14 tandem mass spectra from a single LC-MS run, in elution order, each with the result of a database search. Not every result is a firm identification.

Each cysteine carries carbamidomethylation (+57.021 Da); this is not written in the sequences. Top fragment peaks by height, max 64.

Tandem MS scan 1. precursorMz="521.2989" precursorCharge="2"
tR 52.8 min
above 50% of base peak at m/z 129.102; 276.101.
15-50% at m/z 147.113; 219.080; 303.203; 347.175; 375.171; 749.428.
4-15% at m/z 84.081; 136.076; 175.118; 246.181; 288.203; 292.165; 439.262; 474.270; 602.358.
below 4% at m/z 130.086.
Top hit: YKFKGELR selected as M+1 [99%]
Formula: C49H77N13O12; Observed mass: 1040.583 Da (M+1 peak)
What each peak is: y1 = 175.118 | y2 = 288.203 | y4 = 474.270 | y5 = 602.358 | y6 = 749.428 | y7^2 = 439.262 | b2 = 292.165 | imm(K-NH3) = 84.081 | imm(Y) = 136.076

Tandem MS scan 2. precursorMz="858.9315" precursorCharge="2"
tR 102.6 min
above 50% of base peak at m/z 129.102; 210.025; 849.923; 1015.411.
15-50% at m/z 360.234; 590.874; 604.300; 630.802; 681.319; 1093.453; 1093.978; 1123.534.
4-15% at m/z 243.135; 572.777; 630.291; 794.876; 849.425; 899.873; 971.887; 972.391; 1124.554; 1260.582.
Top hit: ELLTHGFTVDEN[Deamidated]GRK [90%]
Formula: C74H117N21O26; Observed mass: 1715.848 Da
What each peak is: y3 = 360.234 | y5 = 604.300 | y10 = 1123.534 | y11 = 1260.582 | y11^2 = 630.802 | y12^2 = 681.319 | b2 = 243.135 | y1-H2O = 129.102 | precursor-H2O^2 = 849.923

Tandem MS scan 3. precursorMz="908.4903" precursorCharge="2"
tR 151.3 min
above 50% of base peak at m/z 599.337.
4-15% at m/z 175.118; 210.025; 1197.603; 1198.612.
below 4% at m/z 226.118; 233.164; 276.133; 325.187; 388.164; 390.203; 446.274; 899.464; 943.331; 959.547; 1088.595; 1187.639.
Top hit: FIEIDPQQRLEAVTR selected as M+1 [75%]
Observed mass: 1814.966 Da (M+1 peak)
What each peak is: y1 = 175.118 | y4 = 446.274 | y10^2 = 599.337 | b3 = 390.203 | a2 = 233.164 | precursor-NH3^2 = 899.464 | int(PQ) = 226.118

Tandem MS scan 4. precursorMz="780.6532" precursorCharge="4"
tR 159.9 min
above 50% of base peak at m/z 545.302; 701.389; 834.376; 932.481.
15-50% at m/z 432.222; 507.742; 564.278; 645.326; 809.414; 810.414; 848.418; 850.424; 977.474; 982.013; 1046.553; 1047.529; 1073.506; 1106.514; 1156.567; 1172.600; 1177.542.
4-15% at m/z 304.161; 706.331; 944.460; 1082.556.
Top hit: KPSPTSPNFAEVGQSVKKGDTLCIVEAMK selected as M+1 [60%]
Observed mass: 3118.584 Da (M+1 peak)
What each peak is: y7 = 850.424 | y17^2 = 932.481 | y18^2 = 982.013 | y19^2 = 1046.553 | b8 = 809.414 | b11 = 1156.567 | b23^3 = 810.414 | y9-NH3 = 1047.529

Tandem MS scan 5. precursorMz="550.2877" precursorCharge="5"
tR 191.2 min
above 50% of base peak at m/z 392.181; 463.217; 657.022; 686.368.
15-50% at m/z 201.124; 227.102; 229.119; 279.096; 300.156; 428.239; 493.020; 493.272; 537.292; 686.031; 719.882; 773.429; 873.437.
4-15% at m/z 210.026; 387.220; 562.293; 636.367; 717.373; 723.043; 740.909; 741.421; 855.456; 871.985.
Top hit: YDLAVESPEYVKELVTHHVGGYLK selected as M+1 [90%]
Formula: C127H192N30O38; Observed mass: 2746.402 Da (M+1 peak)
What each peak is: y5 = 537.292 | y6 = 636.367 | y7 = 773.429 | y7^2 = 387.220 | y13^2 = 740.909 | y15^2 = 871.985 | y17^3 = 657.022 | y18^3 = 686.031 | b2 = 279.096 | b3 = 392.181 | b4 = 463.217 | b5 = 562.293 | int(VT) = 201.124 | int(PE) = 227.102 | int(DL) = 229.119 | int(DLA) = 300.156 | y18^3 iso1 = 686.368

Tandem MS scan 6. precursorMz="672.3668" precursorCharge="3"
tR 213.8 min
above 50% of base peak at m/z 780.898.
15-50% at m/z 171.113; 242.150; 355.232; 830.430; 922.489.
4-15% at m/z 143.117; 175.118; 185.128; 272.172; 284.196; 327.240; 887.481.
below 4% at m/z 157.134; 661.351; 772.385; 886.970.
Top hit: AVALVPSGEWGDRVLAAFR selected as M+1 [90%]
Formula: C92H144N26O25; Observed mass: 2014.079 Da (M+1 peak)
What each peak is: y1 = 175.118 | y14^2 = 780.898 | y15^2 = 830.430 | y16^2 = 886.970 | y17^2 = 922.489 | b2 = 171.113 | b3 = 242.150 | b4 = 355.232 | y14-NH3^2 = 772.385 | a2 = 143.117 | a4 = 327.240 | int(AL-CO) = 157.134 | int(AL) = 185.128 | int(VAL) = 284.196

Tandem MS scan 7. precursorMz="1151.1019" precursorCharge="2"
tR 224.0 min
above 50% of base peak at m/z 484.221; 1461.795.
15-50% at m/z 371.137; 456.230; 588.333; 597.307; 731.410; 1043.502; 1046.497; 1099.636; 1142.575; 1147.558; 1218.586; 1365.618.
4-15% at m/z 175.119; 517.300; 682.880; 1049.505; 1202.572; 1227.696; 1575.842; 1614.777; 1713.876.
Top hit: CIN[Ammonia-loss]LLENPHQGEILVAGEALK [75%]
Observed mass: 2300.189 Da
What each peak is: y5 = 517.300 | y6 = 588.333 | y11 = 1099.636 | y12 = 1227.696 | y13^2 = 682.880 | y14 = 1461.795 | y14^2 = 731.410 | y15 = 1575.842 | b3 = 371.137 | b4 = 484.221 | b5 = 597.307 | b10 = 1202.572 | b14 = 1614.777 | b15 = 1713.876 | a4 = 456.230 | precursor-NH3^2 = 1142.575

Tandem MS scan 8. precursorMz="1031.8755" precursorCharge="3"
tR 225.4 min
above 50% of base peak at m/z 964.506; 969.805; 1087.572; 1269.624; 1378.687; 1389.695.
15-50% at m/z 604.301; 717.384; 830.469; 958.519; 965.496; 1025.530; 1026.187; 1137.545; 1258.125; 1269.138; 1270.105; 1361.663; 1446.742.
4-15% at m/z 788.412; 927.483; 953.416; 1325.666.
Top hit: SLLGALDMTLRLDKADYQEQLITEQAR selected as M+2 [90%]
Formula: C133H223N37O45S; Observed mass: 3092.605 Da (M+2 peak)
What each peak is: y5 = 604.301 | y6 = 717.384 | y7 = 830.469 | y8 = 958.519 | y9 = 1087.572 | y11 = 1378.687 | y21^2 = 1269.138 | y22^2 = 1325.666 | y24^2 = 1389.695 | y11-NH3 = 1361.663 | precursor-NH3^3 = 1025.530

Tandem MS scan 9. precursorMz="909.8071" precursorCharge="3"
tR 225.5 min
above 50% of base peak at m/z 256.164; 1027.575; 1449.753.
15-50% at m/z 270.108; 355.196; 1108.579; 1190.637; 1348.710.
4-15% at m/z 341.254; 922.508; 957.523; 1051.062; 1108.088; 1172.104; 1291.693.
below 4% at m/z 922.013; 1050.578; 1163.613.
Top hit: GPDIQDWAATGLLDADVLKDVAKEGK selected as M+2 [40%]; GPDIQDWAATGLLDGDVLKGVAKEEK selected as M+2 [20%]
The evidence is split between these peptides.
Observed mass: 2726.399 Da (M+2 peak)
What each peak is for the first candidate: y18^2 = 922.013 | y19^2 = 957.523 | y20^2 = 1050.578 | y21^2 = 1108.088 | y22^2 = 1172.104 | b3 = 270.108 | y22-NH3^2 = 1163.613 | y18^2 iso1 = 922.508

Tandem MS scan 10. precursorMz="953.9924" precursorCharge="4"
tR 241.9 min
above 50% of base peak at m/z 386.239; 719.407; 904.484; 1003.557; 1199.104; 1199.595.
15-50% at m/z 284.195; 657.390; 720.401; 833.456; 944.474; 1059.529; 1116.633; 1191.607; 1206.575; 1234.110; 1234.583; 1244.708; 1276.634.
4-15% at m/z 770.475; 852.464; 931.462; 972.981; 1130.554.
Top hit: LGILVGSDSWYPENHQQLTEQAVQLVANPAFLSGK selected as M+3 [55%]; LGILVGSDSWYPEN[Deamidated]HQQLTEQAVQLVANPAFLSGK selected as M+2 [20%]
The extra dalton could be deamidation or an isotope peak.
Observed mass: 3811.940 Da (M+3 peak)
What each peak is for the first candidate: y7 = 719.407 | y8 = 833.456 | y9 = 904.484 | y10 = 1003.557 | y11 = 1116.633 | y12 = 1244.708 | b3 = 284.195 | b11 = 1191.607 | b22^2 = 1234.110 | y4-H2O = 386.239

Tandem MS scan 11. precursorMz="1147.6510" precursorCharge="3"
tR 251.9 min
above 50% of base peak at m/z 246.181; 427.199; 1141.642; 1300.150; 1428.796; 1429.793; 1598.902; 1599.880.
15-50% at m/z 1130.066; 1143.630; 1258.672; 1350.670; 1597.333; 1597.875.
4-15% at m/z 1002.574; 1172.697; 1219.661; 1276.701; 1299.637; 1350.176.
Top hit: LEEIRLELFDKVNQLGIGAQGLGGLTTVLDVK selected as M+2 [25%]; IEELRLELFDKVNQLGIGAQGLGGLTTVLDVK selected as M+2 [25%]; IEEIRLELFDKVNQLGIGAQGLGGLTTVLDVK selected as M+2 [25%]; LEEIRLELFDKVN[Deamidated]QLGIGAQGLGGLTTVLDVK selected as M+1 [15%]
Observed mass: 3439.931 Da (M+2 peak)
What each peak is for the first candidate: y2 = 246.181 | y10 = 1002.574 | y12 = 1172.697 | y15 = 1428.796 | y17 = 1598.902 | b9 = 1143.630 | b10 = 1258.672 | b13 = 1599.880 | y15 iso1 = 1429.793

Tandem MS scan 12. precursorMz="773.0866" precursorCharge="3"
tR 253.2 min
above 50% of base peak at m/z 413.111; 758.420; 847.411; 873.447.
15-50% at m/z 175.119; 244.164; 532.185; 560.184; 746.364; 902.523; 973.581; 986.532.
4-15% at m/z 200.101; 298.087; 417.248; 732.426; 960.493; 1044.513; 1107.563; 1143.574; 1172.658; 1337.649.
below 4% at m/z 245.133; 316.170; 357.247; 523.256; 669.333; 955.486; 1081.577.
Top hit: MTQDQLKQAVAQAAVDFILPK selected as M+2 [90%]
Formula: C103H171N27O31S; Observed mass: 2316.238 Da (M+2 peak)
What each peak is: y2 = 244.164 | y3 = 357.247 | y6 = 732.426 | y8 = 902.523 | y11 = 1172.658 | b9 = 1044.513 | b10 = 1143.574

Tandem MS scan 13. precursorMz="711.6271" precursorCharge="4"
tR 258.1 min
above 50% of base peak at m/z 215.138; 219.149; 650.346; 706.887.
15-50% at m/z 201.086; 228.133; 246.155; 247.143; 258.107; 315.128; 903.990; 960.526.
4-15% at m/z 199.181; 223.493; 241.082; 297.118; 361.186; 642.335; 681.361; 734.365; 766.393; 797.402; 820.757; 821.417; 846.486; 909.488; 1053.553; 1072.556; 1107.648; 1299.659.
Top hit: VFNMNKPGALLNIVVGGAEGTLIEEGQA selected as M+2 [55%]
Observed mass: 2842.479 Da (M+2 peak)
What each peak is: b2 = 247.143 | b3 = 361.186 | b6 = 734.365 | b10 = 1072.556 | b12^2 = 650.346 | b13^2 = 706.887 | y2-NH3 = 201.086 | y3-NH3 = 258.107 | a2 = 219.149 | int(TL) = 215.138 | int(LN) = 228.133 | int(EGQ-H2O) = 297.118 | int(EGQ) = 315.128

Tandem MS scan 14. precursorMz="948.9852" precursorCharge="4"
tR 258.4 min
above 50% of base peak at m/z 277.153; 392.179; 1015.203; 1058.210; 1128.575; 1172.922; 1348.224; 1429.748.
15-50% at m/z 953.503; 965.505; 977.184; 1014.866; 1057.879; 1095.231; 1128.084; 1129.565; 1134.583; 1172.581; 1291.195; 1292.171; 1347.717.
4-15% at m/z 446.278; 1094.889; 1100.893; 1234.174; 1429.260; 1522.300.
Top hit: LYDTQENAYLDLVSGRIDGILADKYVQYEWLK selected as M+1 [60%]; LYDTQENAYLDLISGRVDGILADKYVQYEWLK selected as M+1 [25%]
The evidence is split between these peptides.
Observed mass: 3791.912 Da (M+1 peak)
What each peak is for the first candidate: y3 = 446.278 | y7 = 965.505 | y8 = 1128.575 | y22^2 = 1291.195 | y23^2 = 1347.717 | y24^2 = 1429.260 | y26^3 = 1014.866 | y27^3 = 1057.879 | y30^3 = 1172.581 | b2 = 277.153 | b3 = 392.179 | y26^3 iso1 = 1015.203 | y27^3 iso1 = 1058.210 | y30^3 iso1 = 1172.922 | y23^2 iso1 = 1348.224

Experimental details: This sample is of Pseudomonas putida KT2440 origin. Conditions of this sample: strain: PaW85 (KT2440 isogenic); material: whole cells; genotype: rluA deletion; medium: M9 glucose + casamino acids; time: mid-log phase. Enzyme used for proteolysis: trypsin. The experiment used LTQ Orbitrap XL as its mass spectrometer.